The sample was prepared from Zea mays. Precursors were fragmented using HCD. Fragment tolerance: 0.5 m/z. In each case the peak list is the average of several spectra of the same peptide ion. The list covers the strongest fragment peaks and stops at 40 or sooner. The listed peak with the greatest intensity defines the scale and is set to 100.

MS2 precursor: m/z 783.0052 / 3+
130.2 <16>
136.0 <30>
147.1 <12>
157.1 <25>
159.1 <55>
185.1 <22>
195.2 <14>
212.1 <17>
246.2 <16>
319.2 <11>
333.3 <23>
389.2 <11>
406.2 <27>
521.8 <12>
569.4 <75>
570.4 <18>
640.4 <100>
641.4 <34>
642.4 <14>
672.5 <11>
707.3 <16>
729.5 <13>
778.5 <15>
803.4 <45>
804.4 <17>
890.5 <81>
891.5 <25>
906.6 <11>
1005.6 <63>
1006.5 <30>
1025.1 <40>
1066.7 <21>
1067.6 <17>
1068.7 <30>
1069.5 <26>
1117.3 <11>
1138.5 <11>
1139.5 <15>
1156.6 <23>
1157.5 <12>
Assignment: NPSWRPDSESWDSYAYSGSR
P(correct): 99%
Other possibilities: none
Modifications: none
Elemental formula: C102H139N29O36
Calculated mass: 2345.9938 Da
Explained intensity: 74%
Cleavages seen: 11 of 19
Labelled peaks: {"136.0": "imm(Y)", "157.1": "y1-H2O", "159.1": "imm(W)", "195.2": "b2-NH3", "212.1": "b2", "319.2": "y3", "389.2": "y4-NH3", "406.2": "y4", "569.4": "y5", "570.4": "y5 13C", "640.4": "y6", "729.5": "b12^2", "803.4": "y7", "804.4": "y7 13C", "890.5": "y8", "891.5": "y8 13C", "1005.6": "y9", "1006.5": "y9 13C", "1025.1": "y17^2", "1068.7": "y18^2", "1117.3": "y19^2", "1138.5": "b10-H2O", "1156.6": "b10", "1157.5": "b10 13C"}